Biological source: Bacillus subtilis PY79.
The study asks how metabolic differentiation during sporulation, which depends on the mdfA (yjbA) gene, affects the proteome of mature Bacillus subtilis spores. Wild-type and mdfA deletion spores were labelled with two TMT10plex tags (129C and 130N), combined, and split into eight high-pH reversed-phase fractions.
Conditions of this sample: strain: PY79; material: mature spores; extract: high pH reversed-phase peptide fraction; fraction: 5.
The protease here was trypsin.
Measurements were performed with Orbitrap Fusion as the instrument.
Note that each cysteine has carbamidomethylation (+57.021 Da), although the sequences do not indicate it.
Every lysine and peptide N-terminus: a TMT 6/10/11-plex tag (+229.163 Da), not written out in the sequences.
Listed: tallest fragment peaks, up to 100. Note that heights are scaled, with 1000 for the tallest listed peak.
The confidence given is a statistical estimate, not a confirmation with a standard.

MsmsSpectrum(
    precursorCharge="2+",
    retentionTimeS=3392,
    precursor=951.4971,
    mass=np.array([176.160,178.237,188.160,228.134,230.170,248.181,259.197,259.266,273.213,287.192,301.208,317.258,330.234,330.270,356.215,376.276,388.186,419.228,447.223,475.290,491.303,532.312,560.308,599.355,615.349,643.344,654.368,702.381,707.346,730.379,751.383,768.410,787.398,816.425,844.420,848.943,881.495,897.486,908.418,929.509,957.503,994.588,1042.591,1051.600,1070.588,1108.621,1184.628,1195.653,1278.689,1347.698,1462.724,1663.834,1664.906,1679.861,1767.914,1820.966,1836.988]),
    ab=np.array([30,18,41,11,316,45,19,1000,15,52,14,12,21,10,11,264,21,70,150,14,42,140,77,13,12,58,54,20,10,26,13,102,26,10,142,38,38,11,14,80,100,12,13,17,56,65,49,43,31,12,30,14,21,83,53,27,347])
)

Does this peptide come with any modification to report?
Yes, list oxidation on M4.

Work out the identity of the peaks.
376.276,y1 +K
491.303,y2 +D
654.368,y3 +Y
768.410,y4 +N
881.495,y5 +I
1051.600,y7 +GL
1108.621,y8 +G
1195.653,y9 +S
287.192,b1 +G
447.223,b2 +C
560.308,b3 +L
707.346,b4 +M[Oxidation]
908.418,b7 +SGG
751.383,y4-NH3
1278.689,y10-CH4SO
643.344,b4-CH4SO
730.379,b5-CH4SO
787.398,b6-CH4SO
844.420,b7-CH4SO
957.503,b8-CH4SO
1070.588,b9-CH4SO
1184.628,b10-CH4SO
1347.698,b11-CH4SO
1462.724,b12-CH4SO
259.197,a1
419.228,a2
532.312,a3
228.134,int(GGL)
230.170,intact tag

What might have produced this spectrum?
GCLM[Oxidation]SGGLINYDK, 99%

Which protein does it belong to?
Ribosome biogenesis GTPase A (rbgA, O31743), residues 246 to 258.